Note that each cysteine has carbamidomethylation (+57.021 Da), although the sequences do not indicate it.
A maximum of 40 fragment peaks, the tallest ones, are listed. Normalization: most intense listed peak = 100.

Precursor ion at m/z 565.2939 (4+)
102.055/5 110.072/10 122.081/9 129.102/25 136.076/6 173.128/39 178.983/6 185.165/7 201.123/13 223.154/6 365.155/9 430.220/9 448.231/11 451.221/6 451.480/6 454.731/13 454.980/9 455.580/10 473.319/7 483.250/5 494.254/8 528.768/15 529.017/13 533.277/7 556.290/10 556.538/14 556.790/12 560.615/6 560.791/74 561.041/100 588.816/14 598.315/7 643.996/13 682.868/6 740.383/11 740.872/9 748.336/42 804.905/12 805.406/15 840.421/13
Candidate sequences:
* EAKHIAEDADRKYEEVARK: 90%
Mods: none
Molecular formula: C96H156N30O33
Calculated monoisotopic mass: 2257.1451 Da
Precursor mass error: +0.6 ppm
Matched intensity: 55%
Backbone bonds with an ion: 7 of 18
Protein match: Tropomyosin alpha-1 chain (TPM1, P09493)
Residues: 150-168
Measured neutral mass: 2257.146 Da
Order taken from the database: E1-K3, A9-E15, V16-K19
Explained peaks: 473.32 y4, 682.87 y11++, 455.58 y11+++, 740.38 y12++, 804.91 y13++, 840.42 y14++, 560.62 y14+++, 598.32 y15+++, 644.00 y16+++, 483.25 y16++++, 129.10 y1-H2O, 448.23 b4-H2O, 102.06 a1, 560.79 precursor-H2O++++, 561.04 precursor-NH3++++, 110.07 imm. H, 136.08 imm. Y, 805.41 y13++ M+1

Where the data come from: The sample was obtained from Homo sapiens. Sample conditions: run type: fraction series; material: ureter tissue; clinical group: healthy; extract: whole tissue protein extract, OFFGel isoelectric focusing prefractionation, tryptic digest; method: Q Exactive, 120 min reversed-phase gradient, DDA; fraction: OFFGel fraction 2. The peptides come from proteins digested with trypsin. Fragmentation = HCD.